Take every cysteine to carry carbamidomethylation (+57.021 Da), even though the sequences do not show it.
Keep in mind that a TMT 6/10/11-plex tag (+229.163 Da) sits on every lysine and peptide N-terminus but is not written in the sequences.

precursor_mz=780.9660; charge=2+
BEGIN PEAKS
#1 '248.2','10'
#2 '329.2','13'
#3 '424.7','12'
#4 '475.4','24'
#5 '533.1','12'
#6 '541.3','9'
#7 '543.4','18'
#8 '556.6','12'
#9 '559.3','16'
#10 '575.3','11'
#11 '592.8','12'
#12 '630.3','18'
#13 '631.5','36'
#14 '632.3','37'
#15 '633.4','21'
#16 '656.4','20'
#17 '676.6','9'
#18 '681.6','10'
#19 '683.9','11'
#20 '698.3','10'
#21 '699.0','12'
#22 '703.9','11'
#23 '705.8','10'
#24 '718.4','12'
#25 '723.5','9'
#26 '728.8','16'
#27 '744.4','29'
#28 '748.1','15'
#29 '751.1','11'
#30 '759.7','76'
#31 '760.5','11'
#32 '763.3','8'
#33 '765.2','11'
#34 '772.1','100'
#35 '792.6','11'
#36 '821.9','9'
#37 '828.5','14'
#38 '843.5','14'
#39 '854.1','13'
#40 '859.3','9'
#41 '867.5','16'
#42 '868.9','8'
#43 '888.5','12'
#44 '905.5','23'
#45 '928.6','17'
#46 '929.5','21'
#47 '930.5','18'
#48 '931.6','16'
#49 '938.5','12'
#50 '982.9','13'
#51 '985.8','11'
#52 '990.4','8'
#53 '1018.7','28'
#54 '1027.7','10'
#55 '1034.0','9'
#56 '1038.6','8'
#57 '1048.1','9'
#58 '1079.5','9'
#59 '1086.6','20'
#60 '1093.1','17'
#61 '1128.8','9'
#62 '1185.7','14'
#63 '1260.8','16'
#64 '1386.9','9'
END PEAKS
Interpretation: VVDLCRNVK
Certainty: 60%
Alternatives: none
Peak labels: precursor-H2O 2+ 772.1, y6 1018.7, y2 475.4, y5 905.5, b7 1086.6, b4 656.4, b3 543.4, b8 1185.7, b1 329.2

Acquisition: The sample was prepared from Homo sapiens. Experimental condition: fraction: 18. Digestion of the proteins employed trypsin. Fragmentation by CID; spectra measured on Orbitrap Fusion Lumos. Expect fragment mass errors of up to 0.5 m/z.